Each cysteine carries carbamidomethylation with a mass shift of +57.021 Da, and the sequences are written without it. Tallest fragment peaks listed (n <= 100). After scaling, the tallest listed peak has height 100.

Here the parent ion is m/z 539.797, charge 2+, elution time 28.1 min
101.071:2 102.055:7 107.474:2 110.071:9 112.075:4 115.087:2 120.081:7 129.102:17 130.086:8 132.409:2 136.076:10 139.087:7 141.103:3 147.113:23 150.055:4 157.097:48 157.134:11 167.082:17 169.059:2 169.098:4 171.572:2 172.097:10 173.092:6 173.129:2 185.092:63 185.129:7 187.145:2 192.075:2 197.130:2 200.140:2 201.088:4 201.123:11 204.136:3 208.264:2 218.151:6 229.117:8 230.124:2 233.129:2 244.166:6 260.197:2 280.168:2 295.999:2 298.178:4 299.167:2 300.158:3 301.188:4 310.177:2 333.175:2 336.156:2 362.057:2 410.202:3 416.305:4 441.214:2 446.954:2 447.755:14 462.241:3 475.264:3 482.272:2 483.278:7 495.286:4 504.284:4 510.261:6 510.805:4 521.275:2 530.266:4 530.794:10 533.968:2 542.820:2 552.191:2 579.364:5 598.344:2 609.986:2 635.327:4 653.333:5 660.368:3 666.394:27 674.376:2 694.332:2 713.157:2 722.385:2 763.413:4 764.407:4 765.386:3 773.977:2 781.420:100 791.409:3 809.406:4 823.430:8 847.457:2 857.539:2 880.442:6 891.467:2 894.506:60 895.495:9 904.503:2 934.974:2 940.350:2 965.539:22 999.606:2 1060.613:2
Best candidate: [Acetyl]-AAIDSYRIK
Match confidence: 99%
Elemental formula: C48H79N13O15
Calculated mass: 1077.5819 Da
Explained intensity: 66%
Cleavages seen: 8 of 8
Organism: Homo sapiens
Observed mass: 1077.579 Da
What each peak is: 147.113 [y1] | 260.197 [y2] | 416.305 [y3] | 579.364 [y4] | 666.394 [y5] | 781.420 [y6] | 894.506 [y7] | 447.755 [y7^2] | 965.539 [y8] | 483.278 [y8^2] | 185.092 [b2] | 298.178 [b3] | 410.202 [b7^2] | 129.102 [y1-H2O] | 130.086 [y1-NH3] | 763.413 [y6-H2O] | 167.082 [b2-H2O] | 280.168 [b3-H2O] | 157.097 [a2] | 530.794 [parent-H2O^2] | 157.134 [internal AI-CO] | 185.129 [internal AI] | 201.123 [internal ID-CO] | 229.117 [internal ID] | 300.158 [internal AID] | 136.076 [Imm-Y]

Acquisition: The biological material was derived from Homo sapiens. The protease here was trypsin. Peptide fragmentation: HCD.